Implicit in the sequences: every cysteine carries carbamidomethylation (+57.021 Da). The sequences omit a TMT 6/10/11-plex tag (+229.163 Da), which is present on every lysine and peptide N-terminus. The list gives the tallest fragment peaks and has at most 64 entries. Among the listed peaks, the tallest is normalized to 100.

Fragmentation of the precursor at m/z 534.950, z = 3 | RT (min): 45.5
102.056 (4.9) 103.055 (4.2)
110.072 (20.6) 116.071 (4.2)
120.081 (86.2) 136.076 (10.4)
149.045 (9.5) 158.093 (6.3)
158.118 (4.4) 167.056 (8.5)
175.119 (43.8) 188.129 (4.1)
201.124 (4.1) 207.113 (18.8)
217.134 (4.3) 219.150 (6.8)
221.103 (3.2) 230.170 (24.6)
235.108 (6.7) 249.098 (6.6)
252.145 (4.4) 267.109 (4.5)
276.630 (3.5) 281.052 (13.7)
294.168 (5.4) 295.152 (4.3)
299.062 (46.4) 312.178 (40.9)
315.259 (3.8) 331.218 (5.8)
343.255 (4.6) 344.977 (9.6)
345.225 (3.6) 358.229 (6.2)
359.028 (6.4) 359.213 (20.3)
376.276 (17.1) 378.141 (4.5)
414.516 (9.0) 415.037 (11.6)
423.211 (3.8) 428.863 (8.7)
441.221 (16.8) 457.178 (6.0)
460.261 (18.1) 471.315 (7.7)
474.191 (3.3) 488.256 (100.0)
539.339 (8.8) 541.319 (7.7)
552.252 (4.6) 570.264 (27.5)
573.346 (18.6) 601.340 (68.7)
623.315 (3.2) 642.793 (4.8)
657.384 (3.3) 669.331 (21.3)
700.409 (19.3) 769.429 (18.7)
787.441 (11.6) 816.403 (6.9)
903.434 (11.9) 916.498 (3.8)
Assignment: EEIVSFVEEHR, confident
Calculated monoisotopic mass: 1601.8252 Da
Backbone bonds with an ion: 10 of 10
Specificity: one end was not made by the enzyme
Residues whose order the peaks leave open: none
Ions assigned:
102.056 (4.9) [imm(E)] 103.055 (4.2) [?]
110.072 (20.6) [imm(H)] 116.071 (4.2) [?]
120.081 (86.2) [imm(F)] 136.076 (10.4) [?]
149.045 (9.5) [?] 158.093 (6.3) [y1-NH3]
158.118 (4.4) [?] 167.056 (8.5) [?]
175.119 (43.8) [y1] 188.129 (4.1) [?]
201.124 (4.1) [?] 207.113 (18.8) [internal SF-CO]
217.134 (4.3) [?] 219.150 (6.8) [?]
221.103 (3.2) [?] 230.170 (24.6) [intact tag]
235.108 (6.7) [internal SF] 249.098 (6.6) [internal EH-H2O]
252.145 (4.4) [?] 267.109 (4.5) [internal EH]
276.630 (3.5) [y4-H2O^2+] 281.052 (13.7) [?]
294.168 (5.4) [y2-H2O] 295.152 (4.3) [y2-NH3]
299.062 (46.4) [?] 312.178 (40.9) [y2]
315.259 (3.8) [?] 331.218 (5.8) [a1]
343.255 (4.6) [?] 344.977 (9.6) [?]
345.225 (3.6) [?] 358.229 (6.2) [?]
359.028 (6.4) [?] 359.213 (20.3) [b1]
376.276 (17.1) [?] 378.141 (4.5) [?]
414.516 (9.0) [?] 415.037 (11.6) [?]
423.211 (3.8) [y3-H2O] 428.863 (8.7) [?]
441.221 (16.8) [y3] 457.178 (6.0) [?]
460.261 (18.1) [a2] 471.315 (7.7) [?]
474.191 (3.3) [?] 488.256 (100.0) [b2]
539.339 (8.8) [?] 541.319 (7.7) [?]
552.252 (4.6) [y4-H2O] 570.264 (27.5) [y4]
573.346 (18.6) [a3] 601.340 (68.7) [b3]
623.315 (3.2) [?] 642.793 (4.8) [?]
657.384 (3.3) [?] 669.331 (21.3) [y5]
700.409 (19.3) [b4] 769.429 (18.7) [b5-H2O]
787.441 (11.6) [b5] 816.403 (6.9) [y6]
903.434 (11.9) [y7] 916.498 (3.8) [b6-H2O]

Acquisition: Organism: Mus musculus. Sample details: strain: C57BL/6 background; material: tibialis anterior muscle; health: mixed: healthy and Duchenne muscular dystrophy models; multiplexed genotypes: wild type, mdx, mdx52 (3 mice each); fraction: IEF fraction 41. The proteins had been digested by trypsin. Fragmentation: HCD; instrument: Q Exactive.